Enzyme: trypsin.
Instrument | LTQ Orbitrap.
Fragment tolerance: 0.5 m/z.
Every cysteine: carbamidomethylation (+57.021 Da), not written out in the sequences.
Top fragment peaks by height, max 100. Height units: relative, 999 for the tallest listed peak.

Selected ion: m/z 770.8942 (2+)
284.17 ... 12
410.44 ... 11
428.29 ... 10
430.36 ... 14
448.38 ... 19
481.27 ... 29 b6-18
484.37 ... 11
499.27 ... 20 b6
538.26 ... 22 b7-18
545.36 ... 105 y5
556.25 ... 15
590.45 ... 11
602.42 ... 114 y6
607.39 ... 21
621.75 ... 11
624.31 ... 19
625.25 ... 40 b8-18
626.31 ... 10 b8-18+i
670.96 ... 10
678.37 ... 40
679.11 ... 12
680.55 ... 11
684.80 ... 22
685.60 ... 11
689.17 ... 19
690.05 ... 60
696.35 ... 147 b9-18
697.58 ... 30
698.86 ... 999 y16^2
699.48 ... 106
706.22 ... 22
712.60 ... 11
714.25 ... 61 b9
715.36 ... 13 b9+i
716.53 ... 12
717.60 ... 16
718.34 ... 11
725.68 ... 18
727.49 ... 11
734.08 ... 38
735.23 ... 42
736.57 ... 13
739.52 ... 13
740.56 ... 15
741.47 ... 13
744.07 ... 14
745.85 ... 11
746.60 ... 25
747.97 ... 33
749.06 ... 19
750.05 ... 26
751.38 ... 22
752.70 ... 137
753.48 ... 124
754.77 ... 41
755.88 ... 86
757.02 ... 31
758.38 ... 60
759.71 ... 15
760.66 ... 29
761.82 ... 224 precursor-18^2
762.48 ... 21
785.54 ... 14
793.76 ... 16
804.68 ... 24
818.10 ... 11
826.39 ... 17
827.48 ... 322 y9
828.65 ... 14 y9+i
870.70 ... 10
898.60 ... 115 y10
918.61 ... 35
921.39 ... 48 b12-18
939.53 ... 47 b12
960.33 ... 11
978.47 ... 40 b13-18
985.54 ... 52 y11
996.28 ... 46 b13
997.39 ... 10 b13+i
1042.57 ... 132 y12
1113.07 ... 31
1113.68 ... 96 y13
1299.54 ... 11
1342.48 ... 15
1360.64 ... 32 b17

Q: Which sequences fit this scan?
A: GSPGEAGSAGPAGPPGLR[Label:13C(6)] 99%